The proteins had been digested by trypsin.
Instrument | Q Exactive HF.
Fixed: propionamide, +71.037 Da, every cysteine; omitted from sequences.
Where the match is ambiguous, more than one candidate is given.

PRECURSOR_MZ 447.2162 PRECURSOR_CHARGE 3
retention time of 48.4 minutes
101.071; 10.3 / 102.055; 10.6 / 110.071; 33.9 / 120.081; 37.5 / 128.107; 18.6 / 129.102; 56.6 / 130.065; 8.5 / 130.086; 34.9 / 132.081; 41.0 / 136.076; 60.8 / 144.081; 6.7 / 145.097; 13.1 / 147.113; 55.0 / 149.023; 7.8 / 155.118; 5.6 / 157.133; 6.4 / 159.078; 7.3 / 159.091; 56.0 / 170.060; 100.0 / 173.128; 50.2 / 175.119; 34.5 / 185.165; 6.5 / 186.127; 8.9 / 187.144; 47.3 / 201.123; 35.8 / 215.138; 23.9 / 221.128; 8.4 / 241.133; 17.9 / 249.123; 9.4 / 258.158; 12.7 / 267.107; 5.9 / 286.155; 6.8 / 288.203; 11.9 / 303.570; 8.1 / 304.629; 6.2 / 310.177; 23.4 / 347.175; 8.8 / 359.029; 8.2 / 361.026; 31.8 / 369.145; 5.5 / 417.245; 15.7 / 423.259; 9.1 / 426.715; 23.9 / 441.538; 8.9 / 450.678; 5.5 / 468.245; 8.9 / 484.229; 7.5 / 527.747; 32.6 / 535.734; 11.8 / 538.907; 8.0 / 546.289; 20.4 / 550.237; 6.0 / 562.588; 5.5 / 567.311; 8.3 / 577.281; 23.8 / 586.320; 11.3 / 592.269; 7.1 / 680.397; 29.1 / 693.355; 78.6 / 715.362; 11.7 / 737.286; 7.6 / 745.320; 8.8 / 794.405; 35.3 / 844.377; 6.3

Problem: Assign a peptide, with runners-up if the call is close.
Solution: WVSDHEYLYK [near certain]

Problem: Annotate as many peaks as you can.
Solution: y1 at 147.113, y2 at 310.177, y3 at 423.259, y4 at 586.320, y5 at 715.362, y6²⁺ at 426.715, y7²⁺ at 484.229, y8²⁺ at 527.747, y9²⁺ at 577.281, b2 at 286.155, y1-H2O at 129.102, y1-NH3 at 130.086, a2 at 258.158, p-NH3³⁺ at 441.538, immonium E at 102.055, immonium H at 110.071, immonium Y at 136.076, immonium W at 159.091

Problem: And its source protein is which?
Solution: Dipeptidyl peptidase 4 (DPP4, P81425), residues 61 to 70.

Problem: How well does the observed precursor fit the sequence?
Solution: By calculation the m/z is 447.2154, which means an error of +1.7 ppm.